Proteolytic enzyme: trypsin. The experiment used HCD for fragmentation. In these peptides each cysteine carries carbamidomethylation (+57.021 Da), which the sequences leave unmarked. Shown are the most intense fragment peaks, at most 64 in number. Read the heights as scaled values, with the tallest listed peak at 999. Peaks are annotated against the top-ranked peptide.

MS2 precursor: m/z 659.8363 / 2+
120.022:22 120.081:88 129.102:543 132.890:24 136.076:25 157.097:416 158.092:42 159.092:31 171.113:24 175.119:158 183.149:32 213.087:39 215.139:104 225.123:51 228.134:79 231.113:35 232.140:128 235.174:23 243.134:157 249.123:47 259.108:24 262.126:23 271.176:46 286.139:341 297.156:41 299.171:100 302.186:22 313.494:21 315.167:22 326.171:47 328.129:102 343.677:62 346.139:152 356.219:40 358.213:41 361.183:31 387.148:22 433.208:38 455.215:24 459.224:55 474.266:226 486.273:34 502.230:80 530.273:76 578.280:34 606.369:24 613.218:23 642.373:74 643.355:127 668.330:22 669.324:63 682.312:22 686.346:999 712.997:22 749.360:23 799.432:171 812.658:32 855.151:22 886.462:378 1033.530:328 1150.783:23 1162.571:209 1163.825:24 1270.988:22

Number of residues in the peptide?
Residue count: 11.

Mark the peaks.
120.08 = immonium F, 129.10 = a1+, 157.10 = b1+, 158.09 = y1-NH3+, 175.12 = y1+, 213.09 = internal PD, 215.14 = internal LE-CO, 225.12 = internal LE-H2O, 232.14 = y2+, 243.13 = internal LE, 286.14 = b2+, 326.17 = internal LPD, 343.68 = y6++, 361.18 = y3+, 433.21 = b3+, 455.22 = internal PDLE, 474.27 = y4+, 502.23 = b4-H2O+, 668.33 = y6-H2O+, 669.32 = y6-NH3+, 686.35 = y6+, 799.43 = y7+, 886.46 = y8+, 1033.53 = y9+, 1162.57 = y10+

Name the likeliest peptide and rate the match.
[Carbamyl]-IEFSLPDLEGR (99%)

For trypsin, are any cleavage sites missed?
Missed sites: 0.